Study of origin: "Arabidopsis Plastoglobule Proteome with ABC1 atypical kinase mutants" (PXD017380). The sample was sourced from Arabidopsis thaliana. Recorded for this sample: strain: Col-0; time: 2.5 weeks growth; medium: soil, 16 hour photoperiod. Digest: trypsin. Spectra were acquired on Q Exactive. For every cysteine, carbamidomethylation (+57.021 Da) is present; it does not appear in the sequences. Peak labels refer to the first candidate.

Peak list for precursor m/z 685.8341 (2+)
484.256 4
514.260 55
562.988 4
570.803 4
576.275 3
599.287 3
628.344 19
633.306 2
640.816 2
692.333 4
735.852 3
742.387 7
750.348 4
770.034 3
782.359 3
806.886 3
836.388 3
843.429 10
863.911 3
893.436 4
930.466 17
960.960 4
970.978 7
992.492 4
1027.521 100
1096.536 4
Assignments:
y5 628.344
y6 742.387
y7 843.429
y8 930.466
y9 1027.521
y9^2 514.260
y10^2 570.803
Sequence: DDIPSTNPNELR (0.99)
Calculated mass: 1369.6474 Da
Intensity explained: 76%
Cleavages seen: 6 of 11
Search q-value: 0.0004
Observed mass: 1369.654 Da
Order not shown by the fragments: P8-R12